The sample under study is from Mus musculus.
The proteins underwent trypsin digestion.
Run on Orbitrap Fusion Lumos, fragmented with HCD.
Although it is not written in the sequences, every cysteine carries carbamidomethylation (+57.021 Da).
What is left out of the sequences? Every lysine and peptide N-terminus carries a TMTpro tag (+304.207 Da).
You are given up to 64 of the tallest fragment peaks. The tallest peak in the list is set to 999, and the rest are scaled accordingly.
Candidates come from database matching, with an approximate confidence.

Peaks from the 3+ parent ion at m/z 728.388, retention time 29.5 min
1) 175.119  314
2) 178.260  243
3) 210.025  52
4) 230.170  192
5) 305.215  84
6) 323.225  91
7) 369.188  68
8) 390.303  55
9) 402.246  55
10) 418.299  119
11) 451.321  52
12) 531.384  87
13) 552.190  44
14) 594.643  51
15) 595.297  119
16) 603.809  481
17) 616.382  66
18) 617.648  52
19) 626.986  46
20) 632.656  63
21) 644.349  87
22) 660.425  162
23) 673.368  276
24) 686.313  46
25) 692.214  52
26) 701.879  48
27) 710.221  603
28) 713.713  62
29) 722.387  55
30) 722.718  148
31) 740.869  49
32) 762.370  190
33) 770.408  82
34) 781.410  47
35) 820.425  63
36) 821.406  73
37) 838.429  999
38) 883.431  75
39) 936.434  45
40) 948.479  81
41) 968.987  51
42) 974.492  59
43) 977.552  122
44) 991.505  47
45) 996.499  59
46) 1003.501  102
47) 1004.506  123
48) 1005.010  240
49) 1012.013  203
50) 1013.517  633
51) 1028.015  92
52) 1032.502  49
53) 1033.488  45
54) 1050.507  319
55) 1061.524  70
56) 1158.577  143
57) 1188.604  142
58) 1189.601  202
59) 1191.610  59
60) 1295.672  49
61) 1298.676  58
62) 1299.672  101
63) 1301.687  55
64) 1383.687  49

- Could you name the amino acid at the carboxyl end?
  Arginine, written R.

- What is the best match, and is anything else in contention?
  LLETTDRPDGHQNNLR - 99%

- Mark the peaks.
  175.119 [y1+], 402.246 [y3+], 644.349 [y5+], 781.410 [y6+], 838.429 [y7+], 1050.507 [y9+], 603.809 [y10++], 762.370 [y13++], 883.431 [y15++], 418.299 [b1+], 531.384 [b2+], 660.425 [b3+], 977.552 [b6+], 673.368 [b9++], 701.879 [b10++], 770.408 [b11++], 948.479 [b14++], 821.406 [y7-NH3+], 936.434 [y8-NH3+], 1032.502 [y9-H2O+], 1033.488 [y9-NH3+], 1188.604 [y10-H2O+], 595.297 [y10-NH3++], 390.303 [a1+], 722.387 [precursor-H2O+++], 722.718 [precursor-NH3+++], 369.188 [internal DRP], 305.215 [whole tag], 1189.601 [y10-H2O+ isotope]